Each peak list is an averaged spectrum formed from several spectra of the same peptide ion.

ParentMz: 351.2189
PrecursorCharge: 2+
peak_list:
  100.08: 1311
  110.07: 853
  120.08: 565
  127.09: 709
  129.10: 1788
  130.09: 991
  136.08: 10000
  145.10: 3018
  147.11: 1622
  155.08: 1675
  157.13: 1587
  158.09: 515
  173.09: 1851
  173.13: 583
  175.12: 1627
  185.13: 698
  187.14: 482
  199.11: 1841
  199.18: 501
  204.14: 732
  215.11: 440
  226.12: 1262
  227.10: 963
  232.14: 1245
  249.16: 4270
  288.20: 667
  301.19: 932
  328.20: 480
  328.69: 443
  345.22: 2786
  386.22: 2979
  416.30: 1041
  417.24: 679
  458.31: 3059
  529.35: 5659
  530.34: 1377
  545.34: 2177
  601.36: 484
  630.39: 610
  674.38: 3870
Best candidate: ATALLGR
Probability correct: 99%
Modifications: none
Chemical formula: C30H56N10O9
Intensity explained: 35%
Marked peaks:
175.12: y1
232.14: y2
345.22: y3
458.31: y4
529.35: y5
630.39: y6
173.09: b2
158.09: y1-NH3
215.11: y2-NH3
328.20: y3-NH3
155.08: b2-H2O
226.12: b3-H2O
145.10: a2

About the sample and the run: Sample: Escherichia coli. How were the ions fragmented? By HCD.